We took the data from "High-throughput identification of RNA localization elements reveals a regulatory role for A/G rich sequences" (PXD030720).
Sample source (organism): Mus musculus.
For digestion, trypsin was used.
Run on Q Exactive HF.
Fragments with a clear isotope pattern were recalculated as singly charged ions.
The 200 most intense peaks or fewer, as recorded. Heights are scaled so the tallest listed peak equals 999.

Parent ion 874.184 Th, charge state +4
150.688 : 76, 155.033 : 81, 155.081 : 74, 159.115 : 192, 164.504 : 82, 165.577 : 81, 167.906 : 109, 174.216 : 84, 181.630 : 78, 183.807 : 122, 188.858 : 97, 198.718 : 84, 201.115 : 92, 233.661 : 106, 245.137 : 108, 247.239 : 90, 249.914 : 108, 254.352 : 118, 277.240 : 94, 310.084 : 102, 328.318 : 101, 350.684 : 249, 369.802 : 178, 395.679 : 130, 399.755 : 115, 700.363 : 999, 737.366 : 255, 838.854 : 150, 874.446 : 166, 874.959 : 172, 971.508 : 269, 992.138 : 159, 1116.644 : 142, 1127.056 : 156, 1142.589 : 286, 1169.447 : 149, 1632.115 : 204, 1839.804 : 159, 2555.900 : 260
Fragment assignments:
m/z 350.68: y6++
m/z 700.36: y6
m/z 737.37: b8
m/z 971.51: y9
Match: GAM(ox)PPAPVPPGTPAPPGPATMMPDGTLGLTPPTTER (confidence 40%) or GAMPPAPVPPGTPAPPGPATM(ox)MPDGTLGLTPPTTER (confidence 10%) or GAMPPAPVPPGTPAPPGPATMM(ox)PDGTLGLTPPTTER (confidence 10%)